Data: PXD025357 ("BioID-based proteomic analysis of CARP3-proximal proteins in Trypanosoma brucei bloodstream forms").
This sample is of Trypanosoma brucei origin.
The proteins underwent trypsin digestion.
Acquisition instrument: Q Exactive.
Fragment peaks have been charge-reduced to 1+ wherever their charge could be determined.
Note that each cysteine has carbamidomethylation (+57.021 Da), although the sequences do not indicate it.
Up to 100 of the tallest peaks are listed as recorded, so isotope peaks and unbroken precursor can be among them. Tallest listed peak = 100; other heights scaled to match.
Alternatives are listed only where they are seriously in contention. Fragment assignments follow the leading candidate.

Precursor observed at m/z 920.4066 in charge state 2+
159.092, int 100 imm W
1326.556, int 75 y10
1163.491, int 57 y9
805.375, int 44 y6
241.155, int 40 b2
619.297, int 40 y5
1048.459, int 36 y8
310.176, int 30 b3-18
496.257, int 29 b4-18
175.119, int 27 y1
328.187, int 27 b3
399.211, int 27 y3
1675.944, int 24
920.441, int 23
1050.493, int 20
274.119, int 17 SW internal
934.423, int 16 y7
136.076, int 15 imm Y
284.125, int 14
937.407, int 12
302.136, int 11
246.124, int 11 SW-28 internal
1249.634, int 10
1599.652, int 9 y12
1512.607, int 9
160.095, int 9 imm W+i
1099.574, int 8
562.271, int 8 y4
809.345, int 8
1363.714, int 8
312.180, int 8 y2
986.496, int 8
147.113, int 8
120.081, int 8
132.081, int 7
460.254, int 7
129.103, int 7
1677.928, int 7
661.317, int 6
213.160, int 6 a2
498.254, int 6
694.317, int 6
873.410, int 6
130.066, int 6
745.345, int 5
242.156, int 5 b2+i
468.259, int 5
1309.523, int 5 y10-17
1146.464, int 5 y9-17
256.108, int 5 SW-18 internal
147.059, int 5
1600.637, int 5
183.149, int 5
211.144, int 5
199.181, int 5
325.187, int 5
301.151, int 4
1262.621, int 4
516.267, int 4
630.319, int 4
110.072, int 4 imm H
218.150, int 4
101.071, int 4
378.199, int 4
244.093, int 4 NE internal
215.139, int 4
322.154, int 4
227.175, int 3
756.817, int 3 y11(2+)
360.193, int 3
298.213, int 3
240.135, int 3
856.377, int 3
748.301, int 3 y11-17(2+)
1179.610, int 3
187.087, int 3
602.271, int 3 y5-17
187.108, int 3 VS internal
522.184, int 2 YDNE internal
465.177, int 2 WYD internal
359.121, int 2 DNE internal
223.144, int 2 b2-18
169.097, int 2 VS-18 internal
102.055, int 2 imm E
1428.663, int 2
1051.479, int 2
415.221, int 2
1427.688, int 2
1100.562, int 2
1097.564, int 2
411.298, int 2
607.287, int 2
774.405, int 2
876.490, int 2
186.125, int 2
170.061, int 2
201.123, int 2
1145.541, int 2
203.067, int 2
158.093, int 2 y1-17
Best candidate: [+27.9949]-IVSWYDNEWGYSHR - very likely, 85%
Chemical formula: C85H110N22O25; Monoisotopic mass: 1838.8012 Da; Error: -1.4 ppm; Bonds covered: 12 of 13; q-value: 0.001; From protein: Glyceraldehyde-3-phosphate dehydrogenase, glycosomal (P22512); Species: Trypanosoma brucei; Order not shown by the fragments: I1-V2